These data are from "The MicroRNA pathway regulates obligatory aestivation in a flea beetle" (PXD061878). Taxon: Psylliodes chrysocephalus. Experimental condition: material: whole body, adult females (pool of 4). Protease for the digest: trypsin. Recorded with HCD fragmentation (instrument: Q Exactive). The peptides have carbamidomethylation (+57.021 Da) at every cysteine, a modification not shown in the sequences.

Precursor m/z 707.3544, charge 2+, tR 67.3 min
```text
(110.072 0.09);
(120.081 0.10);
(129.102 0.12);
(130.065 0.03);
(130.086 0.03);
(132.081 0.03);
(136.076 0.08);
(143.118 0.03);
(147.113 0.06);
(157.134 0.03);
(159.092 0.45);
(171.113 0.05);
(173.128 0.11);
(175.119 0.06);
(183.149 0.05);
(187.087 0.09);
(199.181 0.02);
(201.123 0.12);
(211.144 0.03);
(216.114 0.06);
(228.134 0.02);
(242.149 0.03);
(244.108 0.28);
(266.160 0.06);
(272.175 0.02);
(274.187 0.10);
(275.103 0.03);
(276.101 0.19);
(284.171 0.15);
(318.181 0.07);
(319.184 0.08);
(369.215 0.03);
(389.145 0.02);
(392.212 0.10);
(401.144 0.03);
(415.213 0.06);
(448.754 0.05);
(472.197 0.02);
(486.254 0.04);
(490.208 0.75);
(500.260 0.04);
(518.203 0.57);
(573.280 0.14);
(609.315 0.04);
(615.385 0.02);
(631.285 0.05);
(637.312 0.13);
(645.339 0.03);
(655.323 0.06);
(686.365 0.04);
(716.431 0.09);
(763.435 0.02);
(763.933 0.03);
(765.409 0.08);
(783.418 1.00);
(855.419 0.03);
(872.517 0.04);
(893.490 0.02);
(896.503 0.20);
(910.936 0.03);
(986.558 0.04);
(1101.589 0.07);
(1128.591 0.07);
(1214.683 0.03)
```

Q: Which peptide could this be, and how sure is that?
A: {"(-17.03)-QYGWLPISAMHK": "near certain"}

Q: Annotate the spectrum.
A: 110.07: immonium H, 129.10: y1-H2O, 130.09: y1-NH3, 136.08: immonium Y, 147.11: y1, 159.09: immonium W, 173.13: internal IS-CO, 183.15: internal LP-CO, 201.12: internal IS, 211.14: internal LP, 216.11: internal GW-CO, 244.11: internal GW, 266.16: y2-H2O, 275.10: b2, 284.17: y2, 369.22: internal PISA, 392.21: y7²⁺, 415.21: y3, 448.75: y8²⁺, 486.25: y4, 490.21: a4, 518.20: b4, 573.28: y5, 631.29: b5, 637.31: internal PISAMH, 686.37: y6, 765.41: y7-H2O, 783.42: y7, 896.50: y8

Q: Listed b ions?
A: b2, b4 and b5.

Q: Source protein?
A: NADH dehydrogenase [ubiquinone] flavoprotein 2, mitochondrial (PSYICH_LOCUS7637, A0A9P0CSK2), residues 83 to 94.

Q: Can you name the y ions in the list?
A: y1, y2, y3, y4, y5, y6, y7 and y8.